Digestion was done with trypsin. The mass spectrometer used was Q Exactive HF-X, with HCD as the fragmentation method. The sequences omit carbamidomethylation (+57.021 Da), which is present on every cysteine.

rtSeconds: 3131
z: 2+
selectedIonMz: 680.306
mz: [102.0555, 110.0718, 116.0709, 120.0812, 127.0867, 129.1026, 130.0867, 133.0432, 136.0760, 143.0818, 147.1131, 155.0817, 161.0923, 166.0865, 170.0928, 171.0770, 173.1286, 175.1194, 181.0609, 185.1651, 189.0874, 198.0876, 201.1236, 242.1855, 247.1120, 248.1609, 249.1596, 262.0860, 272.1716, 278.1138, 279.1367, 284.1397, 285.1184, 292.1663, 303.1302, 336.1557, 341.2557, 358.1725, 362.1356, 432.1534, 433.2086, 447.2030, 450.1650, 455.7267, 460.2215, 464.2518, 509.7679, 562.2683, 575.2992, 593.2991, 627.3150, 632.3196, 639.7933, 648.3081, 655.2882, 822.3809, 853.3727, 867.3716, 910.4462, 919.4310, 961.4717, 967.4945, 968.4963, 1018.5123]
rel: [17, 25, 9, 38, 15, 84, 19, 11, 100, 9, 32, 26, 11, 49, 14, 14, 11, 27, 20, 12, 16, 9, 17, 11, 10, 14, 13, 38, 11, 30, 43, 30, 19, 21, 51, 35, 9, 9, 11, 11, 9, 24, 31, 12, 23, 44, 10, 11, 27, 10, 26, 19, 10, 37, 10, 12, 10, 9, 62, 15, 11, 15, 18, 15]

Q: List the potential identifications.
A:
  STNM[Oxidation]PWYKGPY [confident]

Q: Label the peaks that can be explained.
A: 136.0760 is imm. Y | 161.0923 is a(2) | 171.0770 is b(2)-H2O | 189.0874 is b(2) | 279.1367 is y(2) | 285.1184 is b(3)-H2O | 303.1302 is b(3) | 336.1557 is y(3) | 432.1534 is b(4)-H2O | 447.2030 is int. PWY | 450.1650 is b(4) | 455.7267 is y(7)^2+ | 464.2518 is y(4) | 575.2992 is int. PWYK | 627.3150 is y(5) | 632.3196 is int. PWYKG | 648.3081 is p-CH4SO^2+ | 910.4462 is y(7)

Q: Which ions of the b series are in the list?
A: b2, b3 and b4.